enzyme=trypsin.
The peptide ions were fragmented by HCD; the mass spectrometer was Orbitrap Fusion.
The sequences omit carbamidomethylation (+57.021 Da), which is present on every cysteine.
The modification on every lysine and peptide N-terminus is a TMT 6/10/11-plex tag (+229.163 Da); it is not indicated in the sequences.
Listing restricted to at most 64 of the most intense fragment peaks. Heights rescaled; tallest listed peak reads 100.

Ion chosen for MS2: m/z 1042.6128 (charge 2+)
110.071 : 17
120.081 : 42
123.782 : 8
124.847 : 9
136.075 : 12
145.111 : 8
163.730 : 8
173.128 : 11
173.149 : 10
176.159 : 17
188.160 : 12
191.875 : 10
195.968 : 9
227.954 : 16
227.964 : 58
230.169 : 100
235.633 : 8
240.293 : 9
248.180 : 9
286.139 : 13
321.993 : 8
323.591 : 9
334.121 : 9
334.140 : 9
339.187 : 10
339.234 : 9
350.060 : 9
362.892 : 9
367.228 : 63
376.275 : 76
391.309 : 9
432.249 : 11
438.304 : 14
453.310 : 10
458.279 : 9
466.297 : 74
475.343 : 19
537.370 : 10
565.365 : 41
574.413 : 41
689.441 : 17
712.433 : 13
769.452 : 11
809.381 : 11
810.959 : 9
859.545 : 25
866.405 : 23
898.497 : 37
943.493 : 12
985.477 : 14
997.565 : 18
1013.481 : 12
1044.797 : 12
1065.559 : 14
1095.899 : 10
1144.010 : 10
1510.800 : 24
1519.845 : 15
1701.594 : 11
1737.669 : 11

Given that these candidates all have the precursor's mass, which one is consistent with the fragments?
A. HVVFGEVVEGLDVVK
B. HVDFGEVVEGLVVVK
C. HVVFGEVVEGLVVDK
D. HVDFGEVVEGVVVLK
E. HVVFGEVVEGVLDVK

HVVFGEVVEGLDVVK, listed as A.

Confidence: near certain
Identified fragments:
mz,ion
110.071,H immonium
120.081,F immonium
230.169,intact tag
286.139,internal GEV
334.140,internal FGE
339.234,a1
367.228,b1
376.275,y1
438.304,a2
466.297,b2
475.343,y2
537.370,a3
565.365,b3
574.413,y3
689.441,y4
712.433,b4
769.452,b5
859.545,y6
898.497,b6
997.565,b7
1510.800,b12
1519.845,y12